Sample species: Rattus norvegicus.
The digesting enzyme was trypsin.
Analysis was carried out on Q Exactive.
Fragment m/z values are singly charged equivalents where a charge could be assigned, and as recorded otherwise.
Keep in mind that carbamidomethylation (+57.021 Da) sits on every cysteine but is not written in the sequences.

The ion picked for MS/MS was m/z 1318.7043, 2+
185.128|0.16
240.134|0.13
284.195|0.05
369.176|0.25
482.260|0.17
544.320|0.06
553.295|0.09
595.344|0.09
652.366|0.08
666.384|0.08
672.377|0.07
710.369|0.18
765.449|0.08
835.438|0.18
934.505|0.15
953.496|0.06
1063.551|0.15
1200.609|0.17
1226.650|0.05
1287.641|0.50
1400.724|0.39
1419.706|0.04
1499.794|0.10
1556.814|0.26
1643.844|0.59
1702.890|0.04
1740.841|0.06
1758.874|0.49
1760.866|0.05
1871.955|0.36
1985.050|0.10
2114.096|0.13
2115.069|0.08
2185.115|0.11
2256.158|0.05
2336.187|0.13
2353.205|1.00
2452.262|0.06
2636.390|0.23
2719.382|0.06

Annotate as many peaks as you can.
544.32 is y4; 672.38 is y5 +Q; 835.44 is y6 +Y; 934.51 is y7 +V; 1063.55 is y8 +E; 1200.61 is y9 +H; 1287.64 is y10 +S; 1400.72 is y11 +I; 1499.79 is y12 +V; 1556.81 is y13 +G; 1643.84 is y14 +S; 1758.87 is y15 +D; 1871.96 is y16 +L; 1985.05 is y17 +L; 2114.10 is y18 +E; 2185.12 is y19 +A; 2256.16 is y20 +A; 2353.21 is y21 +P; 2452.26 is y22 +V; 1226.65 is y22^2; 185.13 is b2 +AL; 284.20 is b3 +V; 652.37 is b7; 765.45 is b8 +L; 1702.89 is b17; 2336.19 is y21-NH3; 2636.39 is parent; 240.13 is internal PAA; 369.18 is internal PAAE; 482.26 is internal PAAEL; 595.34 is internal PAAELL

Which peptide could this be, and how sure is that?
{"ALVPAAELLDSGVISHEVYQQLQR": "confident"}

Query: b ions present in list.
b2, b3, b7, b8 and b17.

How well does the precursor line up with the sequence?
theoretical_mz=1318.7058; error=-1.1 ppm.